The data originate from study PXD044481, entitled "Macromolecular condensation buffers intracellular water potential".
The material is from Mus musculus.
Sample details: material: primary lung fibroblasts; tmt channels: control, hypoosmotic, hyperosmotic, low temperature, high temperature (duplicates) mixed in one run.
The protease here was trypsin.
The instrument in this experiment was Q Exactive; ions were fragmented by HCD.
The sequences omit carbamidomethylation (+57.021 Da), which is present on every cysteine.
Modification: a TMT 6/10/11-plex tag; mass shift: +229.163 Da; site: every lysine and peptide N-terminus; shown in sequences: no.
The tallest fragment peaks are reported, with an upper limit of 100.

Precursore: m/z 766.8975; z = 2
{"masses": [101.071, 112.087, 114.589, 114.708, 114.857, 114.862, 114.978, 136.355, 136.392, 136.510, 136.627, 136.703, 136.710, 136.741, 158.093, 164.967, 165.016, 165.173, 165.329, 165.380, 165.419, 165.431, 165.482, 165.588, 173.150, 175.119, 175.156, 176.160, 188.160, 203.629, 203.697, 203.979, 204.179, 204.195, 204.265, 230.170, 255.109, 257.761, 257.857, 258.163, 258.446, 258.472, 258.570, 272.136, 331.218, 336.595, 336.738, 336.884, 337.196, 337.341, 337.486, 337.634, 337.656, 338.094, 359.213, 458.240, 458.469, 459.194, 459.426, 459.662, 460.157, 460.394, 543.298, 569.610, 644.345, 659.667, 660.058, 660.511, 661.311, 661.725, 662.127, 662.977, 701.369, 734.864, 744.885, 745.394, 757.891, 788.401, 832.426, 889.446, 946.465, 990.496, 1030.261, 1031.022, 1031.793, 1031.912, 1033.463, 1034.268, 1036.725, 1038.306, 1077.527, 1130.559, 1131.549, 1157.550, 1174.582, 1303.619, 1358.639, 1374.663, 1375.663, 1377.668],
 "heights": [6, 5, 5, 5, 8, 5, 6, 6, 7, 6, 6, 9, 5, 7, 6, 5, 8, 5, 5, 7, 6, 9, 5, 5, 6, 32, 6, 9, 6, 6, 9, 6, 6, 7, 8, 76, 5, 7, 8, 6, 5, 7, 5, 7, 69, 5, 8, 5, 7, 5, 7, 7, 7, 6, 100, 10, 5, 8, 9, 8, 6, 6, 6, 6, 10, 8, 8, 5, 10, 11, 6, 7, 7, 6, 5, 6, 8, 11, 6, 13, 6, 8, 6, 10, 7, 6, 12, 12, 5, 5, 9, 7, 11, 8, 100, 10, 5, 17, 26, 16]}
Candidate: EPSTTSGGGQLNR - confident
Mods: only the fixed ones
Formula: C59[13C]4H106N19[15N]O24
Monoisotopic mass: 1531.7793 Da
Share of listed intensity explained: 47%
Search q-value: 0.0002
Precursor neutral mass: 1531.780 Da
Order not fixed by the main ion series: G9-Q10, L11-N12
Peak labels:
imm. Q: 101.071
imm. R-NH3: 112.087
y1-NH3: 158.093
y1: 175.119
tag ion: 230.170
y2-NH3: 272.136
a1: 331.218
b1: 359.213
b3: 543.298
b4: 644.345
y7: 701.369
b5: 745.394
parent-H2O 2+: 757.891
y8: 788.401
b6: 832.426
b7: 889.446
b8: 946.465
y10: 990.496
y11: 1077.527
b10: 1131.549
y12-NH3: 1157.550
y12: 1174.582